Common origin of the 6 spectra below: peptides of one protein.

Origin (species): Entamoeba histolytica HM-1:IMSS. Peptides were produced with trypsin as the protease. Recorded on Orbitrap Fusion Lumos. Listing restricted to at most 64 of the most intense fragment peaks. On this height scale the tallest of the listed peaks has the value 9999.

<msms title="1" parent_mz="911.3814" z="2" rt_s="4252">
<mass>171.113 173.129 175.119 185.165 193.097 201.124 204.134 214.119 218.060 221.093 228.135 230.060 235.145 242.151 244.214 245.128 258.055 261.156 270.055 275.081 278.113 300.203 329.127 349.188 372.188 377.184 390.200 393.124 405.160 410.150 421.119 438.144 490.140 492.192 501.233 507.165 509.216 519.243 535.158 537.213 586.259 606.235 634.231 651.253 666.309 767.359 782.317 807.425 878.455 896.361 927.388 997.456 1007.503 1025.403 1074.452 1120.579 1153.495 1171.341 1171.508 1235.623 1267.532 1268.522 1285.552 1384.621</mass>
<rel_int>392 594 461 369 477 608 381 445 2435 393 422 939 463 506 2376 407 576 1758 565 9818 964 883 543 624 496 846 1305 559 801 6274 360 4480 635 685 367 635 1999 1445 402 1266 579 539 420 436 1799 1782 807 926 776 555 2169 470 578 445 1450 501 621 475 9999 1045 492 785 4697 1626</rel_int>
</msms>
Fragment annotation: 204.134: y2 +GK | 261.156: y3 +G | 390.200: y4 +E | 519.243: y5 +E | 666.309: y6 +F | 767.359: y7 +T | 927.388: y8 +C(+57.02) | 1074.452: y9 +F | 1171.508: y10 +P | 586.259: y10 2+ | 1285.552: y11 +N | 1384.621: y12 +V | 218.060: b2 +C(+57.02)G | 275.081: b3 +G | 438.144: b4 +Y | 537.213: b5 +V | 651.253: b6 +N | 372.188: y4-H2O | 501.233: y5-H2O | 1153.495: y10-H2O | 1267.532: y11-H2O | 1268.522: y11-NH3 | 634.231: b6-NH3 | 410.150: a4 | 509.216: a5 | 193.097: int(GY-CO) | 214.119: int(VN) | 221.093: int(GY) | 245.128: int(PF) | 278.113: int(GGY) | 377.184: int(YVN) | 405.160: int(PFC(+57.02)) | 782.317: int(PFC(+57.02)TFE)
Rank 1: C(+57.02)GGYVNPFC(+57.02)TFEEGGK, 0.99

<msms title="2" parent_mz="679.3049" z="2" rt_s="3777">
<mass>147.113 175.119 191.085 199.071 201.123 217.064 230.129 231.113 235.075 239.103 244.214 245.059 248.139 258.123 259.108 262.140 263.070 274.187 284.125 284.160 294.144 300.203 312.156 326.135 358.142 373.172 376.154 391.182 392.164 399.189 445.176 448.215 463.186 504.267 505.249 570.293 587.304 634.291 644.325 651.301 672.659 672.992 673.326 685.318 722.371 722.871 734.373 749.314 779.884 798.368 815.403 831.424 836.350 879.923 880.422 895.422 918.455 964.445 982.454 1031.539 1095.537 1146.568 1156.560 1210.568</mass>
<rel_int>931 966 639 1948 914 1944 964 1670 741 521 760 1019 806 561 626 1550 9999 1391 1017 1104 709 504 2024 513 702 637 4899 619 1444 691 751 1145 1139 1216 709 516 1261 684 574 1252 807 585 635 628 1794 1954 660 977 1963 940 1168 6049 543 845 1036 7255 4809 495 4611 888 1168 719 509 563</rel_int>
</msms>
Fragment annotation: 147.113: y1 +K | 262.140: y2 +D | 391.182: y3 +E | 504.267: y4 +L | 651.301: y5 +M(+15.99) | 798.368: y6 +F | 895.422: y7 +P | 448.215: y7 2+ | 982.454: y8 +S | 1095.537: y9 +L | 1210.568: y10 +D | 263.070: b2 +M(+15.99)D | 376.154: b3 +L | 463.186: b4 +S | 373.172: y3-H2O | 587.304: y5-CH4SO | 734.373: y6-CH4SO | 831.424: y7-CH4SO | 918.455: y8-CH4SO | 964.445: y8-H2O | 1031.539: y9-CH4SO | 1146.568: y10-CH4SO | 199.071: b2-CH4SO | 245.059: b2-H2O | 312.156: b3-CH4SO | 358.142: b3-H2O | 399.189: b4-CH4SO | 445.176: b4-H2O | 235.075: a2 | 201.123: int(LS) | 392.164: int(PFM(+15.99)) | 505.249: int(PFM(+15.99)L) | 634.291: int(PFM(+15.99)LE) | 749.314: int(PFM(+15.99)LED)
Rank 1: M(+15.99)DLSPFM(+15.99)LEDK, 0.99

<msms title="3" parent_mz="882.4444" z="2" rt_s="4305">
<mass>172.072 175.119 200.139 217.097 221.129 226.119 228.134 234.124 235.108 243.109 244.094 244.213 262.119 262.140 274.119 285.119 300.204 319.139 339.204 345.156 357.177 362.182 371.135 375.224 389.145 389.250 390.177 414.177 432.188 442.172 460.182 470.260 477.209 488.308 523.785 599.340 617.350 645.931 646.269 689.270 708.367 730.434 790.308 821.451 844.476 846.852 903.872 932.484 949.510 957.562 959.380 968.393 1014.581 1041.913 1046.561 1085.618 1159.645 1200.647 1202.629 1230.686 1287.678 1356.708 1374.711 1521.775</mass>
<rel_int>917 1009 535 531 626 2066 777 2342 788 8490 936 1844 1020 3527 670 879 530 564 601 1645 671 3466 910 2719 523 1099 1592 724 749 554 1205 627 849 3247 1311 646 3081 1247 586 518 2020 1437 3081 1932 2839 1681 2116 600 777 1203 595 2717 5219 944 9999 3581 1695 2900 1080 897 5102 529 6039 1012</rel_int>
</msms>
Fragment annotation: 262.140: y2 +DK | 375.224: y3 +L | 488.308: y4 +L | 617.350: y5 +E | 730.434: y6 +I | 844.476: y7 +N | 957.562: y8 +L | 1014.581: y9 +G | 1085.618: y10 +A | 1200.647: y11 +D | 1287.678: y12 +S | 1374.711: y13 +S | 1521.775: y14 +F | 243.109: b3 +AGN | 390.177: b4 +F | 477.209: b5 +S | 599.340: y5-H2O | 1356.708: y13-H2O | 460.182: b5-NH3 | 362.182: a4 | 172.072: int(GN) | 200.139: int(LN-CO) | 217.097: int(FS-H2O) | 228.134: int(LN) | 234.124: int(NF-CO) | 235.108: int(FS) | 244.094: int(DAG) | 262.119: int(NF) | 319.139: int(GNF) | 357.177: int(NIE) | 470.260: int(LNIE)
Rank 1: AGNFSSDAGLNIELLDK, 0.99

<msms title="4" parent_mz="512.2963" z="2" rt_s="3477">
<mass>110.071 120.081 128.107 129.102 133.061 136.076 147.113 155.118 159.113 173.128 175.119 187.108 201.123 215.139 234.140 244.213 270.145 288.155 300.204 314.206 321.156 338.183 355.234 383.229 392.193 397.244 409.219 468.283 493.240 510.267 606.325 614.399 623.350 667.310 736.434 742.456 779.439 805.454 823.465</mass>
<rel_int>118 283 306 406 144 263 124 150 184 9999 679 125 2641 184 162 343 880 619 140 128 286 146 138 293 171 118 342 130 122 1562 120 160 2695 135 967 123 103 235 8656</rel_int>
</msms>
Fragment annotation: 175.119: y1 +R | 338.183: y2 +Y | 409.219: y3 +A | 510.267: y4 +T | 623.350: y5 +L | 736.434: y6 +I | 823.465: y7 +S | 201.123: b2 +TV | 288.155: b3 +S | 321.156: y2-NH3 | 392.193: y3-NH3 | 493.240: y4-NH3 | 606.325: y5-NH3 | 805.454: y7-H2O | 270.145: b3-H2O | 383.229: b4-H2O | 173.128: a2 | 159.113: int(VS-CO) | 187.108: int(VS) | 215.139: int(LT) | 314.206: int(SIL) | 136.076: imm. Y
Rank 1: TVSILTAYR, 0.99

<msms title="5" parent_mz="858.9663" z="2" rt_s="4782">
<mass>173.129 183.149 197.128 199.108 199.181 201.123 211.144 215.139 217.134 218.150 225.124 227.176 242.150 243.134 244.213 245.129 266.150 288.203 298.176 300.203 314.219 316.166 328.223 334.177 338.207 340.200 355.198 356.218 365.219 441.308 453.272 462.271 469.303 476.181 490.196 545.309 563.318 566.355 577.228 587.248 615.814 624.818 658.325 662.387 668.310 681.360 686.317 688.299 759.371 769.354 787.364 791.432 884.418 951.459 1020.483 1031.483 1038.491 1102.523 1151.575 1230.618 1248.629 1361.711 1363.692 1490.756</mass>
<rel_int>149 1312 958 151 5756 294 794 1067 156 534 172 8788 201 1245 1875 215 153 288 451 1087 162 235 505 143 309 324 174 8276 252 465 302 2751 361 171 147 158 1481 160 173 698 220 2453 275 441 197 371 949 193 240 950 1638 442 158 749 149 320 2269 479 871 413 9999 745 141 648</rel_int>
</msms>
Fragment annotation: 218.150: y2 +AK | 365.219: y3 +F | 462.271: y4 +P | 563.318: y5 +T | 662.387: y6 +V | 791.432: y7 +E | 951.459: y8 +C(+57.02) | 1038.491: y9 +S | 1151.575: y10 +L | 1248.629: y11 +P | 624.818: y11 2+ | 1361.711: y12 +I | 681.360: y12 2+ | 1490.756: y13 +E | 227.176: b2 +LL | 356.218: b3 +E | 469.303: b4 +I | 566.355: b5 +P | 201.123: y2-NH3 | 545.309: y5-H2O | 1020.483: y9-H2O | 1230.618: y11-H2O | 615.814: y11-H2O 2+ | 338.207: b3-H2O | 199.181: a2 | 328.223: a3 | 441.308: a4 | 183.149: int(IP-CO) | 199.108: int(TP) | 211.144: int(IP) | 215.139: int(LE-CO) | 217.134: int(PF-CO) | 225.124: int(LE-H2O) | 243.134: int(LE) | 245.129: int(PF) | 298.176: int(PLS) | 316.166: int(PFA) | 453.272: int(LEIP) | 476.181: int(SC(+57.02)EV) | 490.196: int(LSC(+57.02)E) | 587.248: int(PLSC(+57.02)E) | 686.317: int(PLSC(+57.02)EV)
Rank 1: LLEIPLSC(+57.02)EVTPFAK, 0.99

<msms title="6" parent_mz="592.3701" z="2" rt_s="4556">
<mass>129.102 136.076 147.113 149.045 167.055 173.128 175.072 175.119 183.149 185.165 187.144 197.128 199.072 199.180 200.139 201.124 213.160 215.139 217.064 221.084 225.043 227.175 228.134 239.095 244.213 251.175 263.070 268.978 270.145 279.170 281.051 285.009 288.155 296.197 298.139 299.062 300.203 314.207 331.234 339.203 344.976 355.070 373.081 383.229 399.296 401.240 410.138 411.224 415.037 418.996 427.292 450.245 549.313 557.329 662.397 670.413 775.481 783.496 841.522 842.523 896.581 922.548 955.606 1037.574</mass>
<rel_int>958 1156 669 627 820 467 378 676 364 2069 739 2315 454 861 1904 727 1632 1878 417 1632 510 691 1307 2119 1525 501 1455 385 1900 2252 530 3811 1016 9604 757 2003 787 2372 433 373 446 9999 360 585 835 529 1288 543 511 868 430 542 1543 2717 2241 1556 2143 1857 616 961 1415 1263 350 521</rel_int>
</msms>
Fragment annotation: 147.113: y1 +K | 331.234: y3 +AL | 557.329: y5 +PE | 279.170: y5 2+ | 670.413: y6 +L | 783.496: y7 +L | 896.581: y8 +L | 175.072: b2 +SS | 288.155: b3 +I | 401.240: b4 +L | 129.102: y1-H2O | 314.207: y3-NH3 | 270.145: b3-H2O | 383.229: b4-H2O
Rank 1: SSILLLPEALK, 0.99

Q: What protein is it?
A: Protein transport protein Sec24, putative (EHI_048310, A0A8U0WPL7).

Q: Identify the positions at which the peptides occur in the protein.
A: LLEIPLSCEVTPFAK (168-182), CGGYVNPFCTFEEGGK (205-220), AGNFSSDAGLNIELLDK (621-637), TVSILTAYR (638-646), SSILLLPEALK (655-665), MDLSPFMLEDK (842-852).

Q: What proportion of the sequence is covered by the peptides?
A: Together they cover 79 out of 876 residues (9%).